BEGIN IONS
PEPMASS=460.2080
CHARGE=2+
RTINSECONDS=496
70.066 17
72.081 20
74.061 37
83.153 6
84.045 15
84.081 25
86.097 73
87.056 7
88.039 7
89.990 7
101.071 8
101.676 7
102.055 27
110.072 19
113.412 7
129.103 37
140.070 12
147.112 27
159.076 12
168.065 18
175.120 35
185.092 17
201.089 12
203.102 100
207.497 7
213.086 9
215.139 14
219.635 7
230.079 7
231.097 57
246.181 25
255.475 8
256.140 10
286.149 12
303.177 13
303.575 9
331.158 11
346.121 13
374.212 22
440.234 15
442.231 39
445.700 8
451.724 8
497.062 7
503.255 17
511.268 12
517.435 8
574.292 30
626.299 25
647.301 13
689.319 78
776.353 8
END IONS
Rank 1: TEDAEAQR - 99%
Molecular formula: C35H58N12O17; Calculated monoisotopic mass: 918.4043 Da; Error: -3.1 ppm; Share of listed intensity explained: 46%; Bonds covered: 6 of 7; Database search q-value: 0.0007; Order not fixed by the main ion series: T1-E2
Matched peaks: 74.061: a1, 84.045: imm. E-H2O, 88.039: imm. D, 101.071: imm. Q, 102.055: imm. E, 175.120: y1, 203.102: a2, 213.086: b2-H2O, 231.097: b2, 286.149: y2-NH3, 303.177: y2, 346.121: b3, 374.212: y3, 503.255: y4, 574.292: y5, 689.319: y6

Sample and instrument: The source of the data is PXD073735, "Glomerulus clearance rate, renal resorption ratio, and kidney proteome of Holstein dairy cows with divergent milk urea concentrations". In terms of species, the sample is from Bos taurus. Digestion enzyme: trypsin. For these measurements the instrument was Q Exactive HF.